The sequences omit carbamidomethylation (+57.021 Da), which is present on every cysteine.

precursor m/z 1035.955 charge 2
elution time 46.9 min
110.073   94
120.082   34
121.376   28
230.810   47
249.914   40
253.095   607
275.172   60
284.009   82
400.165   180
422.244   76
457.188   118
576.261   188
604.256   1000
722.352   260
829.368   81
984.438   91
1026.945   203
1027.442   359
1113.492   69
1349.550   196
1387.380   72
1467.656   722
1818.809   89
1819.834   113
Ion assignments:
* 275.172 = y2 +QK
* 422.244 = y3 +F
* 722.352 = y6 +GN(deam)Q
* 984.438 = y8 +FD
* 1113.492 = y9 +E
* 1467.656 = y12 +PQE
* 1818.809 = y15 +FGF
* 253.095 = b2 +HD
* 400.165 = b3 +F
* 457.188 = b4 +G
* 604.256 = b5 +F
* 829.368 = b7 +PQ
* 1349.550 = b11
* 576.261 = a5
* 1026.945 = parent-H2O(2+)
* 1027.442 = parent-NH3(2+)
* 110.073 = imm H
* 120.082 = imm F
Leading candidate: HDFGFPQEEFDGN(deam)QFQK
Confidence: tentative
Close rivals: HDFGFPQEEFDGNQ(deam)FQK - tentative
These differ only in where the modification sits.
Precursor neutral mass: 2069.895 Da

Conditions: Sample species: Homo sapiens. The peptides result from digestion with trypsin. The spectra were recorded with HCD fragmentation.